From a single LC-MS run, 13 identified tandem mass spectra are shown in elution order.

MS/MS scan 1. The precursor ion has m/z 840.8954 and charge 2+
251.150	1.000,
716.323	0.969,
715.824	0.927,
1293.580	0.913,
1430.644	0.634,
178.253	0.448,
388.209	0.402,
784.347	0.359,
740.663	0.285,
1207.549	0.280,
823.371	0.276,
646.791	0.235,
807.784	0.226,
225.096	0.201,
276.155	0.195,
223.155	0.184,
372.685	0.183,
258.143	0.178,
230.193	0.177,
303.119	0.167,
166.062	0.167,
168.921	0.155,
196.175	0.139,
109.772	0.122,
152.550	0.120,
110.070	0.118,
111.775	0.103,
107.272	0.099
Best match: LHHSSDQTEQELEK (highly likely)
Calculated monoisotopic mass: 1679.7751 Da
Backbone bonds with an ion: 4 of 13
Precursor neutral mass: 1679.776 Da
Stretches of unproven order: S4-L12, E13-K14
Peak identities: 276.155: y2, 1293.580: y11, 1430.644: y12, 715.824: y12²⁺, 784.347: y13²⁺, 251.150: b2, 388.209: b3, 258.143: y2-H2O, 223.155: a2, 110.070: Imm-H, 716.323: y12²⁺ iso1

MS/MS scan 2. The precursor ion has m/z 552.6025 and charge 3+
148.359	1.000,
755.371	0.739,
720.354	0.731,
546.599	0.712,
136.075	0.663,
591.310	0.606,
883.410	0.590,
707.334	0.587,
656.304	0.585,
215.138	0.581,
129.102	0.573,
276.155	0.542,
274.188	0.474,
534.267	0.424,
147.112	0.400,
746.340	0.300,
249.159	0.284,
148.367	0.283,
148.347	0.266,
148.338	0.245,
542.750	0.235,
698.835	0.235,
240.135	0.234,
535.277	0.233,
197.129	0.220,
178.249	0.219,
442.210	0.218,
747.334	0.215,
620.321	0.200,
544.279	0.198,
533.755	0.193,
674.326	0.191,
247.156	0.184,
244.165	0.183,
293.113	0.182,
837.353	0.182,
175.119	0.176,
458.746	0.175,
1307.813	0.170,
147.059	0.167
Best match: EIC[+71.0371]KEVYESNKDK (highly likely)
Precursor neutral mass: 1654.786 Da
Peak identities: 147.112: y1, 591.310: y5, 720.354: y6, 883.410: y7, 442.210: y7²⁺, 620.321: y10²⁺, 707.334: y11²⁺, 674.326: b5, 129.102: y1-H2O, 698.835: y11-NH3²⁺, 656.304: b5-H2O, 755.371: b6-H2O, 746.340: b12-H2O²⁺, 215.138: a2, 546.599: prec-H2O³⁺, 293.113: internal YE, 136.075: Imm-Y

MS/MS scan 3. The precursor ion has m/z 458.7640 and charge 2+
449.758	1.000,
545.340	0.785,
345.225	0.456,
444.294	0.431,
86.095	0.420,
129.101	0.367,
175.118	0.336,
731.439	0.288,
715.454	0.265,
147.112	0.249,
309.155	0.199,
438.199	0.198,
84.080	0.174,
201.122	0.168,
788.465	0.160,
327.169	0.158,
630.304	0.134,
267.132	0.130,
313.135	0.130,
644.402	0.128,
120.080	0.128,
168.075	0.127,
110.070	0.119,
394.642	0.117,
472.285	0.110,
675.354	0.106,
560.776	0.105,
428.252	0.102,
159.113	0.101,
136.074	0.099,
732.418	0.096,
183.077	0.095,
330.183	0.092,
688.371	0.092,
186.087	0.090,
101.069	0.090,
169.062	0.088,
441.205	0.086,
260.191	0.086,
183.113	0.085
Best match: QGSVTVGLR (almost certain)
Calculated monoisotopic mass: 915.5138 Da
Backbone bonds with an ion: 7 of 8
Precursor neutral mass: 915.513 Da
Stretches of unproven order: G7-L8
Peak identities: 175.118: y1, 345.225: y3, 444.294: y4, 545.340: y5, 644.402: y6, 731.439: y7, 788.465: y8, 186.087: b2, 168.075: b2-H2O, 169.062: b2-NH3, 101.069: a1, 449.758: prec-H2O²⁺, 183.113: internal VT-H2O, 201.122: internal VT, 86.095: Imm-L/I

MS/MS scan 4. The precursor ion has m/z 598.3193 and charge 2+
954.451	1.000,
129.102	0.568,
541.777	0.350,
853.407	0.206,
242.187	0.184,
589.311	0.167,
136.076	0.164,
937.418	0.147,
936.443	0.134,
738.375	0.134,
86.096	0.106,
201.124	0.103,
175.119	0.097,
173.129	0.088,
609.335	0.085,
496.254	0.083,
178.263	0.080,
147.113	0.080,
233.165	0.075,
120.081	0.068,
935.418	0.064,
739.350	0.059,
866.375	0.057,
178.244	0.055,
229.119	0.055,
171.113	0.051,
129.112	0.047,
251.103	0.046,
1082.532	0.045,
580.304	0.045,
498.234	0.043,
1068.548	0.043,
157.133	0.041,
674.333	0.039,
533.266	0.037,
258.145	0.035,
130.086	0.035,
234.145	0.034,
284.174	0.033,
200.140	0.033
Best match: IKTDELSFSR (almost certain)
Calculated monoisotopic mass: 1194.6245 Da
Backbone bonds with an ion: 7 of 9
Precursor neutral mass: 1194.624 Da
Stretches of unproven order: S7-S9
Peak identities: 175.119: y1, 496.254: y4, 609.335: y5, 738.375: y6, 853.407: y7, 954.451: y8, 1082.532: y9, 541.777: y9²⁺, 242.187: b2, 936.443: y8-H2O, 937.418: y8-NH3, 533.266: y9-NH3²⁺, 589.311: prec-H2O²⁺, 173.129: internal LS-CO, 201.124: internal LS, 86.096: Imm-L/I, 120.081: Imm-F, 129.112: Imm-R

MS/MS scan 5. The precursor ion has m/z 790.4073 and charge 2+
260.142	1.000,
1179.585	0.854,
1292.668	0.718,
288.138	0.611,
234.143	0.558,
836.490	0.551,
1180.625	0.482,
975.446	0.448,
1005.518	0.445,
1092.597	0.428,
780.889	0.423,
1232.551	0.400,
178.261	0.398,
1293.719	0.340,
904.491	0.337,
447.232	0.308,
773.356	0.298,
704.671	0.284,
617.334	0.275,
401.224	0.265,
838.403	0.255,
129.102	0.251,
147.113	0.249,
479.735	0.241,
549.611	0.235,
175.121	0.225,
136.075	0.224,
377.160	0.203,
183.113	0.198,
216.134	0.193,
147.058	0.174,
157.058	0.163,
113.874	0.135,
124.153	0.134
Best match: C[+71.0371]LLSSTSSLSINQR (highly likely)
Precursor neutral mass: 1578.800 Da
Peak identities: 175.121: y1, 617.334: y5, 904.491: y8, 1005.518: y9, 1179.585: y11, 1292.668: y12, 288.138: b2, 401.224: b3, 147.058: a1, 260.142: a2

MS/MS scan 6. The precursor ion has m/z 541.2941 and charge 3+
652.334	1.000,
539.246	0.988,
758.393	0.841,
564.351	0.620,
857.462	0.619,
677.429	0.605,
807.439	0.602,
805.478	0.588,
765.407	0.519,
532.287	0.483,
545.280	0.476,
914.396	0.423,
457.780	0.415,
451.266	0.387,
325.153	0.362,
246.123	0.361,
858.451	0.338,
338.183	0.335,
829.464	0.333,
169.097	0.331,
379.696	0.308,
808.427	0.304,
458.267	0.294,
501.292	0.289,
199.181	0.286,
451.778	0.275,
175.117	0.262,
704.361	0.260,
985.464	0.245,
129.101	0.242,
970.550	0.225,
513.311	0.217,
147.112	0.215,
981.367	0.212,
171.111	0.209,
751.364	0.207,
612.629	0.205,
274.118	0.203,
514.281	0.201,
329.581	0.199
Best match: RPYQVNVLIGGYDK (highly likely)
Calculated monoisotopic mass: 1620.8624 Da
Backbone bonds with an ion: 6 of 13
Precursor neutral mass: 1620.860 Da
Stretches of unproven order: R1-Q4, V5-N6, G10-D13
Peak identities: 147.112: y1, 539.246: y5, 652.334: y6, 765.407: y7, 545.280: b4, 758.393: b6, 379.696: b6²⁺, 857.462: b7, 970.550: b8, 129.101: y1-H2O, 829.464: a7

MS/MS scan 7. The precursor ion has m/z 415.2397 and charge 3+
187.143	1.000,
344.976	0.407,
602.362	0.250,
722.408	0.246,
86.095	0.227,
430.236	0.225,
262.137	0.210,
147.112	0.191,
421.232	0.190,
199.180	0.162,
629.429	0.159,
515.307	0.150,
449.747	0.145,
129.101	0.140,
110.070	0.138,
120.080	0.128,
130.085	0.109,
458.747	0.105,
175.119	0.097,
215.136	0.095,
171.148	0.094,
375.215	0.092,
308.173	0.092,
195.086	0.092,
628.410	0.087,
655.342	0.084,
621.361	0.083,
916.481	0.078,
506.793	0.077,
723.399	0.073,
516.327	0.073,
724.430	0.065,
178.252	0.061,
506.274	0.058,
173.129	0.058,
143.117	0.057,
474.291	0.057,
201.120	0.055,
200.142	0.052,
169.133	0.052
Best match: TILGHTFVLDK (almost certain)
Calculated monoisotopic mass: 1242.6972 Da
Backbone bonds with an ion: 8 of 10
Precursor neutral mass: 1242.697 Da
Stretches of unproven order: T1-I2, V8-L9
Peak identities: 147.112: y1, 262.137: y2, 474.291: y4, 621.361: y5, 722.408: y6, 430.236: y7²⁺, 916.481: y8, 458.747: y8²⁺, 215.136: b2, 129.101: y1-H2O, 130.085: y1-NH3, 421.232: y7-H2O²⁺, 449.747: y8-H2O²⁺, 187.143: a2, 195.086: internal GH, 308.173: internal LGH, 86.095: Imm-L/I, 110.070: Imm-H, 120.080: Imm-F

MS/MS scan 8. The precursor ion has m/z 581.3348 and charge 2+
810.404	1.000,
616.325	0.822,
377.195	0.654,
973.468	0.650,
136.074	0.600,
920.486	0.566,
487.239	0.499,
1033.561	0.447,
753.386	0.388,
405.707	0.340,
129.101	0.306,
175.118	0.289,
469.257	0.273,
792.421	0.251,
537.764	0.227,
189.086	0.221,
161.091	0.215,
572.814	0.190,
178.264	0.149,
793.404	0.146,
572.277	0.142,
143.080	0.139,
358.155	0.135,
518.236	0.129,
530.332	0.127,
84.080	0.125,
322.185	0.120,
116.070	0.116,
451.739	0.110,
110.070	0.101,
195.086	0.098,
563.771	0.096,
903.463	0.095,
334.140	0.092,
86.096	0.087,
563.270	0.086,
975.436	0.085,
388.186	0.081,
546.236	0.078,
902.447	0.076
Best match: KLQFDEILR (almost certain)
Calculated monoisotopic mass: 1160.6554 Da
Backbone bonds with an ion: 5 of 8
Precursor neutral mass: 1160.655 Da
Stretches of unproven order: F4-D5, E6-L8
Peak identities: 175.118: y1, 530.332: y4, 792.421: y6, 920.486: y7, 1033.561: y8, 903.463: y7-NH3, 451.739: y7-H2O²⁺, 572.814: prec-NH3²⁺, 84.080: Imm-K-NH3, 86.096: Imm-L/I
Probably mixed in: STYGHFFFR (2+), giving 189.086: b2, 322.185: y2, 469.257: y3, 616.325: y4, 810.404: y6, 973.468: y7

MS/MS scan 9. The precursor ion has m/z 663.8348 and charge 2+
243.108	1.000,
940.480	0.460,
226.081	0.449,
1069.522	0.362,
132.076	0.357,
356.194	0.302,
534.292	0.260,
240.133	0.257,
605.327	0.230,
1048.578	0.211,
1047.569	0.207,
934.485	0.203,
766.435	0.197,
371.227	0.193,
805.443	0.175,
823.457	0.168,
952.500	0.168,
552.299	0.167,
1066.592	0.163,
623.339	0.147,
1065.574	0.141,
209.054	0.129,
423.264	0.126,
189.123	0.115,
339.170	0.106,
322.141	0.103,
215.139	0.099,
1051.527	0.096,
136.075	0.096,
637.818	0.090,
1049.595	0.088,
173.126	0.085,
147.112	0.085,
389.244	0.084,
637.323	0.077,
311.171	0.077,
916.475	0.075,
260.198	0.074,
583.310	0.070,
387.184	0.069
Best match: GSIEC[+71.0371]TIEYLK (highly likely)
Precursor neutral mass: 1325.655 Da
Peak identities: 147.112: y1, 260.198: y2, 423.264: y3, 552.299: y4, 766.435: y6, 940.480: y7, 1069.522: y8, 387.184: b4, 534.292: y4-H2O, 1051.527: y8-H2O, 240.133: b3-H2O, 136.075: Imm-Y

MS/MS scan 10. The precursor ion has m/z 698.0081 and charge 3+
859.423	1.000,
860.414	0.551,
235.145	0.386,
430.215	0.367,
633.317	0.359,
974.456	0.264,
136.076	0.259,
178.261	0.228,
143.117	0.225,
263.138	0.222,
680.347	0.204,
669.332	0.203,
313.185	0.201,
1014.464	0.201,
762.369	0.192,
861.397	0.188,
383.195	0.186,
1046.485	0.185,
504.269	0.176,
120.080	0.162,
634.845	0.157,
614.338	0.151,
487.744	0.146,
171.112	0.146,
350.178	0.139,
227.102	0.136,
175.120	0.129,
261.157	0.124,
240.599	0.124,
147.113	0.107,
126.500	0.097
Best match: YVSPGLDTLTADPEESIER (highly likely)
Calculated monoisotopic mass: 2091.0008 Da
Backbone bonds with an ion: 8 of 18
Precursor neutral mass: 2091.002 Da
Stretches of unproven order: Y1-V2, P4-A11, S16-E18
Peak identities: 175.120: y1, 504.269: y4, 633.317: y5, 762.369: y6, 859.423: y7, 430.215: y7²⁺, 974.456: y8, 263.138: b2, 350.178: b3, 235.145: a2, 227.102: internal PE, 383.195: internal PGLD, 136.076: Imm-Y

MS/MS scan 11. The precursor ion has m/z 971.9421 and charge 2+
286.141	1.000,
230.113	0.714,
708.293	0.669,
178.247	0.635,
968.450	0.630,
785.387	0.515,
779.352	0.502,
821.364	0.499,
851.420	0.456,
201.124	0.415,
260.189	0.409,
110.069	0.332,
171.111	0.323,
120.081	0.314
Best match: VADLSDC[+71.0371]SLFIMDEADK (highly likely)
Precursor neutral mass: 1941.870 Da
Peak identities: 708.293: y6, 821.364: y7, 968.450: y8, 171.111: b2, 286.141: b3, 201.124: internal LS, 120.081: Imm-F

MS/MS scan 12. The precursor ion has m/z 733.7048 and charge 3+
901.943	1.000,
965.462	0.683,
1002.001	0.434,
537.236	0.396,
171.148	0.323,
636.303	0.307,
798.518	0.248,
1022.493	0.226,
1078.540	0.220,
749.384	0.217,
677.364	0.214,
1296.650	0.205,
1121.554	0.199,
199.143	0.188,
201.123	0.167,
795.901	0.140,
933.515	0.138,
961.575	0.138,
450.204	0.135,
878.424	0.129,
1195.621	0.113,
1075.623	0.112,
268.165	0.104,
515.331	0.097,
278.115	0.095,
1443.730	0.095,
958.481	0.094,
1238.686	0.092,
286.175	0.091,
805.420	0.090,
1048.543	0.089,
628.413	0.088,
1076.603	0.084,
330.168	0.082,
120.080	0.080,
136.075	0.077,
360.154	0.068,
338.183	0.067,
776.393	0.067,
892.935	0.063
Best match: EKFELFGGNVISELVSC[+71.0371]EK (highly likely)
Precursor neutral mass: 2198.093 Da
Peak identities: 450.204: y3, 537.236: y4, 636.303: y5, 749.384: y6, 878.424: y7, 965.462: y8, 1078.540: y9, 1022.493: b9, 1121.554: b10, 776.393: b6-H2O, 330.168: internal ISE, 120.080: Imm-F

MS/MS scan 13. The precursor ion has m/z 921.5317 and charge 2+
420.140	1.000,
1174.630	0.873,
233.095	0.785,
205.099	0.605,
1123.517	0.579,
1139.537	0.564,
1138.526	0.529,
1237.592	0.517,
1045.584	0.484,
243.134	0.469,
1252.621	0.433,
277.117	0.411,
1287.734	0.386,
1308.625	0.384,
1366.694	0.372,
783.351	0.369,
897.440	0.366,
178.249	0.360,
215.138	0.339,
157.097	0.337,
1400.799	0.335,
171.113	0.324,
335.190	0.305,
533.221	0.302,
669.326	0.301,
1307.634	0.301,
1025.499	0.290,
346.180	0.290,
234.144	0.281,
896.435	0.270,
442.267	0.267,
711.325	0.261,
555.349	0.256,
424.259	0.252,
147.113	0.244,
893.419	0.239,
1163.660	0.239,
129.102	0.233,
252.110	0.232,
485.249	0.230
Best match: GIVTALLESDVNIALVSK (highly likely)
Calculated monoisotopic mass: 1841.0510 Da
Backbone bonds with an ion: 7 of 17
Precursor neutral mass: 1841.049 Da
Stretches of unproven order: G1-I2, V3-A5, S9-V16
Peak identities: 147.113: y1, 234.144: y2, 1045.584: y10, 1174.630: y11, 1400.799: y13, 171.113: b2, 442.267: b5, 555.349: b6, 129.102: y1-H2O, 424.259: b5-H2O

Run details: Yeast (Saccharomyces cerevisiae) strains expressing HA-tagged Tom40 or a Tom40-18 variant were compared with a pdr5-deletion strain carrying the empty p426-ADH vector, four replicates each. The design likely probes proteins associated with the mitochondrial outer membrane translocase Tom40. Recorded for this sample: organism: Saccharomyces cerevisiae. Cleavage enzyme: trypsin. MS2 fragmentation method: HCD.